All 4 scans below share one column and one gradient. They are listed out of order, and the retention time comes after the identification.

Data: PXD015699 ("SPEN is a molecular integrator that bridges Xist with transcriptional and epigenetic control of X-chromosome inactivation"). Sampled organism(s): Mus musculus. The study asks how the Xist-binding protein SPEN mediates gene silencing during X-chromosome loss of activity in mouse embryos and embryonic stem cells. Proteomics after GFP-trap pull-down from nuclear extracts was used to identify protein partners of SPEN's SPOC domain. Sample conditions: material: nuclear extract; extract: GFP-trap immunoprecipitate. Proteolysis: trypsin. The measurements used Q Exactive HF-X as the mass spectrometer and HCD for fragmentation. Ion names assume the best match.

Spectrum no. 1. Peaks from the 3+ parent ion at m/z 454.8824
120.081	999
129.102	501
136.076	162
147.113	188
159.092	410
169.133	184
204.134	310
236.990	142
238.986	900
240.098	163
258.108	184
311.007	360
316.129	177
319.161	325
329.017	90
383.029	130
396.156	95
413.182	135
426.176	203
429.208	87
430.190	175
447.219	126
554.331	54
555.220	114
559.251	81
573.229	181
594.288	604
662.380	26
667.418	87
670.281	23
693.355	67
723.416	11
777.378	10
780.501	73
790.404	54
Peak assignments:
147.113,y1
204.134,y2
319.161,y3
447.219,y4
594.288,y5
693.355,y6
790.404,y7
258.108,b2
573.229,b4
670.281,b5
129.102,y1-H2O
429.208,y4-H2O
430.190,y4-NH3
240.098,b2-H2O
426.176,b3-H2O
555.220,b4-H2O
316.129,int WE
413.182,int WEP
120.081,imm(F)
159.092,imm(W)
Suggested sequence: EQWEPVFQDGK, probability 0.99
Retention time: 55.5 min

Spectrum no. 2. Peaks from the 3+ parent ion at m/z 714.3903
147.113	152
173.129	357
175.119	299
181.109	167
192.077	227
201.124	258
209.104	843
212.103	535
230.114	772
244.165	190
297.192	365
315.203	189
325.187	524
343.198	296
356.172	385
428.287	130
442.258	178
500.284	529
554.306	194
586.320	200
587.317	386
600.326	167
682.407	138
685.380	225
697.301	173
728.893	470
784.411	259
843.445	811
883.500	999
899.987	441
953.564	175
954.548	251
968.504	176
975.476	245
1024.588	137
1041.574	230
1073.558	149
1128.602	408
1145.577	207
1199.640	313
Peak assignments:
147.113,y1
500.284,y5
587.317,y6
883.500,y9
442.258,y9++
954.548,y10
1041.574,y11
1128.602,y12
1199.640,y13
600.326,y13++
728.893,y16++
843.445,y18++
899.987,y19++
230.114,b3
343.198,b4
784.411,y17-NH3++
212.103,b3-H2O
325.187,b4-H2O
315.203,a4
173.129,int SL-CO
201.124,int SL
297.192,int PAK
Suggested sequence: AASLLTQSGLASSAPAKSPGAQK, probability 0.99
Retention time: 43.1 min

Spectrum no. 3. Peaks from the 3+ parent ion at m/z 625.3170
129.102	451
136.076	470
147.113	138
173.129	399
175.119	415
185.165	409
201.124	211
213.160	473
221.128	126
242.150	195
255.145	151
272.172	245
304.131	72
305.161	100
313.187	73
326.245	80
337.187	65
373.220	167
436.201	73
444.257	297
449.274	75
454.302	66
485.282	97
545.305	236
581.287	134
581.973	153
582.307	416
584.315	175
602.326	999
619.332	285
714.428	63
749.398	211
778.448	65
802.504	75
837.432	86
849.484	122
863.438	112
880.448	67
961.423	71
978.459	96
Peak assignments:
175.119,y1
272.172,y2
373.220,y3
444.257,y4
545.305,y5
602.326,y6
749.398,y7
863.438,y8
978.459,y9
213.160,b2
326.245,b3
454.302,b4
255.145,y2-NH3
584.315,y6-H2O
185.165,a2
242.150,int IQ
313.187,int IQA
Suggested sequence: VLIQANQEDNFGTATPR, probability 0.99
Retention time: 52.9 min

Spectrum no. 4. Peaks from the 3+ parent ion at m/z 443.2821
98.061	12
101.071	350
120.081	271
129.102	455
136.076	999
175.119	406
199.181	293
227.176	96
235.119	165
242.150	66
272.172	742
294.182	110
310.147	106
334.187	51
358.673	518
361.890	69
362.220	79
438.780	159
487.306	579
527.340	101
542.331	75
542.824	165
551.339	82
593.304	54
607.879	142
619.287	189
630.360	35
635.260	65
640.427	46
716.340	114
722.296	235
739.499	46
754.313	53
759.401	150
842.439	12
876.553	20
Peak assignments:
175.119,y1
527.340,y4
640.427,y5
739.499,y6
876.553,y7
438.780,y7++
487.306,y8++
551.339,y9++
607.879,y10++
227.176,b2
542.824,y9-NH3++
199.181,a2
334.187,int PHV
101.071,imm(Q)
Suggested sequence: ILQPHVIPVRR, probability 0.99
Retention time: 32.9 min